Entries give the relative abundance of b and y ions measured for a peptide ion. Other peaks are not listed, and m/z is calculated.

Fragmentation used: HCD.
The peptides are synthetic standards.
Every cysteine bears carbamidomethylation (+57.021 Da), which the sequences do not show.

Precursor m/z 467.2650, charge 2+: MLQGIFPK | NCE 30
147.113,0.13 y(1);
244.166,1.00 y(2);
245.132,0.69 b(2);
345.203,0.04 y(6) 2+;
373.190,0.03 b(3);
391.234,0.41 y(3);
401.745,0.02 y(7) 2+;
430.212,0.07 b(4);
504.318,0.02 y(4);
543.296,0.04 b(5);
561.340,0.37 y(5);
689.398,0.44 y(6);
802.482,0.21 y(7)

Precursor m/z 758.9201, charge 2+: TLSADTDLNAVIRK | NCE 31
147.113,0.17 y(1);
215.139,0.63 b(2);
302.171,0.19 b(3);
303.214,0.20 y(2);
373.208,0.03 b(4);
416.298,0.11 y(3);
488.235,0.09 b(5);
515.306,0.08 y(9) 2+;
515.366,0.13 y(4);
572.820,0.13 y(10) 2+;
586.404,0.12 y(5);
608.338,0.19 y(11) 2+;
651.854,0.90 y(12) 2+;
700.446,0.31 y(6);
704.310,0.03 b(7);
708.396,0.13 y(13) 2+;
813.531,0.32 y(7);
928.557,0.31 y(8);
1029.605,0.41 y(9);
1144.632,0.42 y(10);
1215.669,0.27 y(11);
1302.701,1.00 y(12)

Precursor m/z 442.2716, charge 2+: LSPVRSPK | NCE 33
147.113,0.09 y(1);
201.123,0.12 b(2);
244.166,0.05 y(2);
342.214,1.00 y(6) 2+;
385.730,0.29 y(7) 2+;
487.299,0.06 y(4);
586.367,0.09 y(5);
683.420,0.66 y(6);
770.452,0.18 y(7)

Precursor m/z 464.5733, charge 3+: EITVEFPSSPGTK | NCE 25
147.113,0.22 y(1);
201.621,0.47 y(4) 2+;
243.134,0.28 b(2);
245.137,0.12 y(5) 2+;
337.179,1.00 y(7) 2+;
344.182,0.16 b(3);
402.235,0.34 y(4);
410.714,0.12 y(8) 2+;
443.250,0.22 b(4);
489.267,0.12 y(5);
572.293,0.66 b(5);
576.299,0.34 y(6);
673.352,1.00 y(7);
719.361,0.25 b(6);
820.420,0.12 y(8);
949.463,0.16 y(9)

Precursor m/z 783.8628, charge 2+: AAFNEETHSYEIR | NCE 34
143.081,0.21 b(2);
175.119,0.58 y(1);
288.203,0.94 y(2);
290.150,0.14 b(3);
402.704,0.18 y(6) 2+;
417.246,0.13 y(3);
453.227,0.14 y(7) 2+;
580.309,0.34 y(4);
639.291,0.09 y(10) 2+;
667.341,0.99 y(5);
712.826,0.18 y(11) 2+;
804.400,0.87 y(6);
905.448,1.00 y(7);
1034.490,0.76 y(8);
1163.533,0.54 y(9);
1277.576,0.57 y(10);
1424.644,0.06 y(11)

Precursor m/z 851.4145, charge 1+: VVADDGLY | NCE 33
182.081,0.21 y(1);
199.144,1.00 b(2);
270.181,0.33 b(3);
295.165,0.15 y(2);
352.187,0.04 y(3);
385.208,0.47 b(4);
467.214,0.02 y(4);
500.235,0.29 b(5);
557.257,0.25 b(6);
653.278,0.05 y(6);
670.341,0.11 b(7)

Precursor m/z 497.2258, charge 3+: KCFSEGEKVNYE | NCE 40
148.060,1.00 y(1);
289.133,0.18 b(2);
311.124,0.16 y(2);
436.201,0.13 b(3);
523.233,0.11 b(4);
533.255,0.05 b(9) 2+;
590.277,0.08 b(10) 2+;
652.276,0.06 b(5);
709.297,0.03 b(6);
838.340,0.23 b(7);
966.435,0.05 b(8)

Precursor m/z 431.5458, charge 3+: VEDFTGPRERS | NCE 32
106.050,0.09 y(1);
229.118,0.08 b(2);
262.151,0.05 y(2);
351.188,0.04 y(6) 2+;
391.194,0.01 y(3);
401.712,0.08 y(7) 2+;
475.246,0.60 y(8) 2+;
532.760,0.81 y(9) 2+;
597.281,1.00 y(10) 2+;
644.347,0.02 y(5)